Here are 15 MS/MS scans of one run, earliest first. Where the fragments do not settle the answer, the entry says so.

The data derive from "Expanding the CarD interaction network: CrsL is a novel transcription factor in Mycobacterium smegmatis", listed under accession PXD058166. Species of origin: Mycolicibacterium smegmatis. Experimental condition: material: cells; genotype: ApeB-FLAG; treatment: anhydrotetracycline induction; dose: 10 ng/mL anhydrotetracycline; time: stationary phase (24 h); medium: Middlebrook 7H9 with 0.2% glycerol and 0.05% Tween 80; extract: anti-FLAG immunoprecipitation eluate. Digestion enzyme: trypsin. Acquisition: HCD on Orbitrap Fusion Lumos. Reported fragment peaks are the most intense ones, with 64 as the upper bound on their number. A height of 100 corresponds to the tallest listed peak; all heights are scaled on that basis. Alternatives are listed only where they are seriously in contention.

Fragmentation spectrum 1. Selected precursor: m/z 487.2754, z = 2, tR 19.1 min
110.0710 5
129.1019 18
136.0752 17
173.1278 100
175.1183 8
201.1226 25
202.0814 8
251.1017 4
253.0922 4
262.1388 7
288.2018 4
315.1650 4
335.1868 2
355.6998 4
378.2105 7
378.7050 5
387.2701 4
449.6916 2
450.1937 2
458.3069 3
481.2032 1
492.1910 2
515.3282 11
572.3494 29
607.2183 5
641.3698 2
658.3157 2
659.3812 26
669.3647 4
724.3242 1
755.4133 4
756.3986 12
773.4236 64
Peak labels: 173.13 -> a2, 175.12 -> y1, 201.12 -> b2, 202.08 -> internal-NS, 288.20 -> y2, 315.17 -> b3, 378.21 -> y8-H2O++, 378.71 -> y8-NH3++, 387.27 -> y3, 458.31 -> y4, 515.33 -> y5, 572.35 -> y6, 641.37 -> y7-H2O, 659.38 -> y7, 755.41 -> y8-H2O, 756.40 -> y8-NH3, 773.42 -> y8
Peptide call: SINSGGAVLR
ID confidence: 99%

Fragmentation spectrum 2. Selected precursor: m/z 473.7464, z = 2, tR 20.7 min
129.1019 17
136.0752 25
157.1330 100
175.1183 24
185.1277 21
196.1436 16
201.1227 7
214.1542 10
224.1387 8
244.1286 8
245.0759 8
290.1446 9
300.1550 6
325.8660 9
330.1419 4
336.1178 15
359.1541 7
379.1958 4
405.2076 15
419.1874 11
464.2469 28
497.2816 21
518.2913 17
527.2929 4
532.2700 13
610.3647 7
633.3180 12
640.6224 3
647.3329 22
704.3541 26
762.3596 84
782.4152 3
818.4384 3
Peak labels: 157.13 -> a2, 175.12 -> y1, 185.13 -> b2, 245.08 -> internal-DE, 300.16 -> b3, 405.21 -> y3, 518.29 -> y4, 647.33 -> y5, 762.36 -> y6
Peptide call: AIDEITER
ID confidence: 99%

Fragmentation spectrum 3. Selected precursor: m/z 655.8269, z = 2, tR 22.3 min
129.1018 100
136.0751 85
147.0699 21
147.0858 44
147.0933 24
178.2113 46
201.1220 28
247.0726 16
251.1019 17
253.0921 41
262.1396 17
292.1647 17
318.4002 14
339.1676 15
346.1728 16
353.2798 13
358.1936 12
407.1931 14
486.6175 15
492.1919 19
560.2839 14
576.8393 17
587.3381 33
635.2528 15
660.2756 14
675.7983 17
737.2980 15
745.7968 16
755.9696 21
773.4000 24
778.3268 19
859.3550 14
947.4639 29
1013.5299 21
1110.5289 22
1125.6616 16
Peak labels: 129.10 -> y1-H2O, 136.08 -> immonium Y, 201.12 -> b2, 346.17 -> b3-H2O, 587.34 -> y5, 773.40 -> y7, 947.46 -> y9, 1110.53 -> y10
Peptide call: VTYSSGEPEITK
ID confidence: 90%

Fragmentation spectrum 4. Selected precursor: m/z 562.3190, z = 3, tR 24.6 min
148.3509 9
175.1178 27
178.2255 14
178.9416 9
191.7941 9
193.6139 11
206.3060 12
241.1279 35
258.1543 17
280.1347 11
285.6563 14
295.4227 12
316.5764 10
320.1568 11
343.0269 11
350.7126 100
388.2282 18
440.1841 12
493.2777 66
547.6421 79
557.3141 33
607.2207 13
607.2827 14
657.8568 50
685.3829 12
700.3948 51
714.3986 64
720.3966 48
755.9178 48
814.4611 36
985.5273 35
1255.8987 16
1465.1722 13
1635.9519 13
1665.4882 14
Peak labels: 175.12 -> y1, 241.13 -> b2-NH3, 258.15 -> b2, 350.71 -> y7++, 388.23 -> y4, 657.86 -> y13++, 700.39 -> b6, 714.40 -> y14++, 720.40 -> b14++, 755.92 -> b15++, 985.53 -> b9
Peptide call: TRISIEVADRGVAAAR
ID confidence: 90%

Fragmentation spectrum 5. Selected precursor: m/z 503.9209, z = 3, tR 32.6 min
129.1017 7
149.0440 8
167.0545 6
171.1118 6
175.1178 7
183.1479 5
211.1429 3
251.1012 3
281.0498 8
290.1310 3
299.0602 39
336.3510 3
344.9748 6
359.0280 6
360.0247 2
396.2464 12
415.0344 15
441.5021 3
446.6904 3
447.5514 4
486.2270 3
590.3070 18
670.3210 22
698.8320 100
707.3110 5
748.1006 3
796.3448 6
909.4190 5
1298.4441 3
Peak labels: 171.11 -> b2, 175.12 -> y1, 396.25 -> y6++, 590.31 -> y10++, 670.32 -> y11++, 698.83 -> y12++
Peptide call: IGC[+57.0215]GDTDRVTLFR
ID confidence: 90%

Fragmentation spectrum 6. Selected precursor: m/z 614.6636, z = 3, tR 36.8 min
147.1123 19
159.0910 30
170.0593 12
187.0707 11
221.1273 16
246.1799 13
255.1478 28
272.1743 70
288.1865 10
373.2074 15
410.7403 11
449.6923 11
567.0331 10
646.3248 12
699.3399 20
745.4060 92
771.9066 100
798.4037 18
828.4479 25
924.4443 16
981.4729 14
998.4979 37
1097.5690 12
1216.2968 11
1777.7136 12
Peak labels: 147.11 -> y1, 159.09 -> immonium W, 187.07 -> internal-AD, 246.18 -> y2, 272.17 -> a2, 373.21 -> y7++, 745.41 -> y7, 771.91 -> y14++, 828.45 -> y15++, 981.47 -> b8-NH3, 998.50 -> b8, 1097.57 -> b9
Peptide call: WIADRINEVPTAETVK
ID confidence: 90%

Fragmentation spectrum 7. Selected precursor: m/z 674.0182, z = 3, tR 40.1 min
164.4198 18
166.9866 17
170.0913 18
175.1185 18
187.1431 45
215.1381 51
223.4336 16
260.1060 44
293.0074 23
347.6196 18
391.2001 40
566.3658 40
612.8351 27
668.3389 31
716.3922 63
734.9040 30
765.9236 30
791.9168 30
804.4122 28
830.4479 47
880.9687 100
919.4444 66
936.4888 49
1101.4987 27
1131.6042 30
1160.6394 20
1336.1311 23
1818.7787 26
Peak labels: 175.12 -> y1, 260.11 -> b2, 668.34 -> prec-NH3+++, 716.39 -> y14++, 765.92 -> y15++, 804.41 -> y8, 830.45 -> y16++, 880.97 -> y17++, 919.44 -> y9, 936.49 -> y18-NH3++
Peptide call: MQTEVTGLLKDGDTVTGVR
ID confidence: 90%

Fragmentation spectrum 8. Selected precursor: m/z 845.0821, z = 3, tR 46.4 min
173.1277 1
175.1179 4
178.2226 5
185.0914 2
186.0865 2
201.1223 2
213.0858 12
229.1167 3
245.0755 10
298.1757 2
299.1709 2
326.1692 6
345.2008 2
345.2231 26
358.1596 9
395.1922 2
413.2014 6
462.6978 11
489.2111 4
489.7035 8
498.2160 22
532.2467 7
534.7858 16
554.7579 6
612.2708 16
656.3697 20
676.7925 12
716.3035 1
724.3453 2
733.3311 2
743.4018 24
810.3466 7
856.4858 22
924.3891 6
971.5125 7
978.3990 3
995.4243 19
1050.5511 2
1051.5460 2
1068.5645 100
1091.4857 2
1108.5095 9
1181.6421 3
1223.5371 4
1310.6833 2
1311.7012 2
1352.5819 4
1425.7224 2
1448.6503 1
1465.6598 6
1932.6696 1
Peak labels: 173.13 -> internal-IS-CO, 175.12 -> y1, 185.09 -> internal-SP, 186.09 -> internal-GQ, 201.12 -> internal-IS, 213.09 -> internal-PD, 229.12 -> internal-ID, 245.08 -> internal-DE, 298.18 -> internal-ISP, 299.17 -> internal-NAI, 326.17 -> internal-LPD, 345.22 -> y3, 358.16 -> internal-IDE, 413.20 -> internal-PDIS, 462.70 -> b10++, 489.21 -> b11-H2O++, 489.70 -> b11-NH3++, 498.22 -> b11++, 534.79 -> y10++, 554.76 -> b12++, 612.27 -> b13++, 656.37 -> y6, 676.79 -> b14++, 733.33 -> b15++, 743.40 -> y7, 810.35 -> b9, 856.49 -> y8, 924.39 -> b10, 971.51 -> y9, 978.40 -> b11-NH3, 995.42 -> b11, 1050.55 -> y10-H2O, 1051.55 -> y10-NH3, 1068.56 -> y10, 1091.49 -> b12-NH3, 1108.51 -> b12, 1181.64 -> y11, 1223.54 -> b13, 1310.68 -> y12, 1352.58 -> b14, 1425.72 -> y13, 1465.66 -> b15
Peptide call: ASNGHSAGQNAIDELPDISPVDGIR
ID confidence: 99%

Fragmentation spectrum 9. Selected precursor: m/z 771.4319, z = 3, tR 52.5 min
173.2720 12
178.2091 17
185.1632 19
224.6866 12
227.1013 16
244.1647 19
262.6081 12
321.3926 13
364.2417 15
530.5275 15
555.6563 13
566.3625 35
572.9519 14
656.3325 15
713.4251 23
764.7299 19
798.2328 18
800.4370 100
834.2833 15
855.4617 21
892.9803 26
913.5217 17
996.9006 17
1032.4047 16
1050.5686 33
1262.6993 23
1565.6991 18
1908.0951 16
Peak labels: 185.16 -> a2, 800.44 -> y6, 892.98 -> y16++, 913.52 -> y7, 1050.57 -> y8, 1262.70 -> b13
Peptide call: VLTTLAAHDGVALHLPTLWQR
ID confidence: 60%

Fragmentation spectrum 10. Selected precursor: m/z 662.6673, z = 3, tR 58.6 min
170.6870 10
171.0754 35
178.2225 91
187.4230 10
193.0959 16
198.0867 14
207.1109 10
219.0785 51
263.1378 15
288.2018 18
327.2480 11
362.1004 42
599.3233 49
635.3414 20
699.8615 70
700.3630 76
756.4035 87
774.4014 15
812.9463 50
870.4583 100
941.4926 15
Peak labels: 219.08 -> a2, 288.20 -> y2, 362.10 -> b3, 635.34 -> y10++, 699.86 -> y11++, 700.36 -> y11++ 13C, 756.40 -> y12++, 774.40 -> y6, 812.95 -> y13++, 870.46 -> y14++
Peptide call: DMDLLERLPEEEVELR
ID confidence: 90%

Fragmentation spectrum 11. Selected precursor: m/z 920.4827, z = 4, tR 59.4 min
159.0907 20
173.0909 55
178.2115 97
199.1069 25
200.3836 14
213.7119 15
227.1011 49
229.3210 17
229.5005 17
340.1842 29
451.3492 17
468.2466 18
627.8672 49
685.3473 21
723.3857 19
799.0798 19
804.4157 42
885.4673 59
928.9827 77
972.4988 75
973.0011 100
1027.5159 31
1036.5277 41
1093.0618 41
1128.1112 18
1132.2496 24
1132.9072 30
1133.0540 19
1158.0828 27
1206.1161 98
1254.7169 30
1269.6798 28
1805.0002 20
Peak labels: 159.09 -> immonium W, 173.09 -> b2, 199.11 -> internal-PT, 227.10 -> internal-PE, 340.18 -> internal-LPE, 627.87 -> y11++, 885.47 -> y16++, 928.98 -> y17++, 972.50 -> y18++, 973.00 -> y18++ 13C, 1036.53 -> y19++, 1093.06 -> y20++, 1206.12 -> y22++, 1254.72 -> y11
Peptide call: TALGQQNWQKLPELQSSPTAMDGLRLPNWGTLK
ID confidence: 90%

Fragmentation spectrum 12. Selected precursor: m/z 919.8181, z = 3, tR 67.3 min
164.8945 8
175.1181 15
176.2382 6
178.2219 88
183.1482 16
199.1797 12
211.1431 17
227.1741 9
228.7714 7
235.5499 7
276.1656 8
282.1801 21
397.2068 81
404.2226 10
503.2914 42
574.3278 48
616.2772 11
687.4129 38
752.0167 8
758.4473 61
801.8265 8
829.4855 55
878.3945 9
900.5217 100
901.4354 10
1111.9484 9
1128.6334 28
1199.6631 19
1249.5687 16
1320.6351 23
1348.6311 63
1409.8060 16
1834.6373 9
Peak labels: 175.12 -> y1, 183.15 -> internal-PL-CO, 199.18 -> a2, 211.14 -> internal-PL, 227.17 -> b2, 276.17 -> y2, 282.18 -> internal-PLA, 397.21 -> internal-PLAD, 404.22 -> y3, 503.29 -> y4, 574.33 -> y5, 616.28 -> b10-H2O++, 687.41 -> y6, 758.45 -> y7, 829.49 -> y8, 900.52 -> y9, 901.44 -> b7-H2O, 1128.63 -> y11, 1199.66 -> y12, 1249.57 -> b10, 1320.64 -> a11, 1348.63 -> b11, 1409.81 -> y14
Peptide call: LIEDYERESNVPLADIAAALAVQTR
ID confidence: 99%

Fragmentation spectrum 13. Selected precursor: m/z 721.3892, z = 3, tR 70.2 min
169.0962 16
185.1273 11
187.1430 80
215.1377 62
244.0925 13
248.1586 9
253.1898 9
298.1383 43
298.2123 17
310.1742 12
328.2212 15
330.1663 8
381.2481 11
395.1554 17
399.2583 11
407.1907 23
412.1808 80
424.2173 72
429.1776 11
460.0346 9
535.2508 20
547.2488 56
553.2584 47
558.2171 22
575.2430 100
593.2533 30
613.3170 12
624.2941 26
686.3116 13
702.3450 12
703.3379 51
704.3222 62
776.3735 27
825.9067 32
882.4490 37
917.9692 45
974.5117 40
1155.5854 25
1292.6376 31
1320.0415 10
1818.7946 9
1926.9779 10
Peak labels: 187.14 -> a2, 215.14 -> b2, 248.16 -> y2, 298.21 -> internal-LIA, 328.22 -> b3, 381.25 -> b4-H2O, 399.26 -> b4, 613.32 -> y5, 702.35 -> y12-NH3++, 776.37 -> y13++, 825.91 -> y14++, 882.45 -> y15++, 917.97 -> y16++, 974.51 -> y17++, 1155.59 -> y10, 1292.64 -> y11
Peptide call: TLIALVMQHLDNSITTYTK
ID confidence: 99%

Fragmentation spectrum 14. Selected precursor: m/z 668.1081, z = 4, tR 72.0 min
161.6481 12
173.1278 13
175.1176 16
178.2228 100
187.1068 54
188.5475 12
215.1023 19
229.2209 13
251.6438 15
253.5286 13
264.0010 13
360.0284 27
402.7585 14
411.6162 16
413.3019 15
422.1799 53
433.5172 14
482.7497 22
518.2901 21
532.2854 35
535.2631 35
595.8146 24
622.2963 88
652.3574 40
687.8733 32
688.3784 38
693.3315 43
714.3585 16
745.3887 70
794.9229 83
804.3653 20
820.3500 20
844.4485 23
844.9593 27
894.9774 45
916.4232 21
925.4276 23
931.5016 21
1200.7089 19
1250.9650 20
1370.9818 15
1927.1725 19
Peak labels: 175.12 -> y1, 482.75 -> b12-H2O++, 532.29 -> b13-H2O++, 535.26 -> b7-H2O, 595.81 -> y11++, 652.36 -> y12++, 687.87 -> y13++, 688.38 -> y13++ 13C, 693.33 -> b9-H2O, 745.39 -> y14++, 794.92 -> y15++, 844.45 -> y16++, 894.98 -> y17++
Peptide call: AGRGPGGASVATVVDAITTALGFPRGDR
ID confidence: 90%

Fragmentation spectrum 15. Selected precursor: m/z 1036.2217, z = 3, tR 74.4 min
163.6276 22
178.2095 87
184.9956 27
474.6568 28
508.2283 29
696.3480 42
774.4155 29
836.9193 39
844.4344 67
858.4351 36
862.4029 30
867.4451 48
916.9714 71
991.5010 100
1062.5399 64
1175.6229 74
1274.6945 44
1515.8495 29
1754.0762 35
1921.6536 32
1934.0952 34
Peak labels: 696.35 -> b11++, 774.42 -> b6, 844.43 -> y8, 858.44 -> b14-H2O++, 867.45 -> b14++, 916.97 -> b15++, 991.50 -> y9, 1062.54 -> y10, 1175.62 -> y11, 1274.69 -> y12
Peptide call: QYLVNRPEIDYLTQVVIAFPSAELAEK
ID confidence: 90%